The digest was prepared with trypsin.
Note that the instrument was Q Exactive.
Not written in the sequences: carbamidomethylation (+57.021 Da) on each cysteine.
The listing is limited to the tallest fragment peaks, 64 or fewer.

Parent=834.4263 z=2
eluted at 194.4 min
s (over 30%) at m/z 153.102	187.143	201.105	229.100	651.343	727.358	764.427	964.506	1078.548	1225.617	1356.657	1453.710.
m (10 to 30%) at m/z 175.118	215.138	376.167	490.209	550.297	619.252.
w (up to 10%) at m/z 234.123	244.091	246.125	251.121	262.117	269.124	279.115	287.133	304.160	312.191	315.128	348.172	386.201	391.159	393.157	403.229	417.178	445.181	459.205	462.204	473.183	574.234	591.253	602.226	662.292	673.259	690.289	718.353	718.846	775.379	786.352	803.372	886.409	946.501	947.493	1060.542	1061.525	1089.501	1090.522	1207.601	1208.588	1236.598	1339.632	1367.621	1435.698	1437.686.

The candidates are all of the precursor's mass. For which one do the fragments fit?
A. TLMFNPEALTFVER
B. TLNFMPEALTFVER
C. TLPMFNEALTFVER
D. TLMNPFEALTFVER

C, that is, TLPMFNEALTFVER.

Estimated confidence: 0.99
Fragment assignments: y1 = 175.12, y2 = 304.16, y3 = 403.23, y4 = 550.30, y5 = 651.34, y6 = 764.43, y8 = 964.51, y9 = 1078.55, y10 = 1225.62, y11 = 1356.66, y12 = 1453.71, y12²⁺ = 727.36, b2 = 215.14, b3 = 312.19, y2-NH3 = 287.13, y3-NH3 = 386.20, y8-H2O = 946.50, y9-H2O = 1060.54, y9-NH3 = 1061.53, y10-H2O = 1207.60, y10-NH3 = 1208.59, y11-NH3 = 1339.63, y12-H2O = 1435.70, y12-H2O²⁺ = 718.35, y12-NH3²⁺ = 718.85, y13-NH3²⁺ = 775.38, b8-H2O = 886.41, a2 = 187.14, internal PM-CO = 201.11, internal PM = 229.10, internal FN-CO = 234.12, internal NE = 244.09, internal MF-CO = 251.12, internal FN = 262.12, internal MF = 279.12, internal NEA = 315.13, internal PMF = 376.17, internal FNE = 391.16, internal MFN = 393.16, internal PMFN = 490.21, internal PMFNE = 619.25, internal PMFNEA = 690.29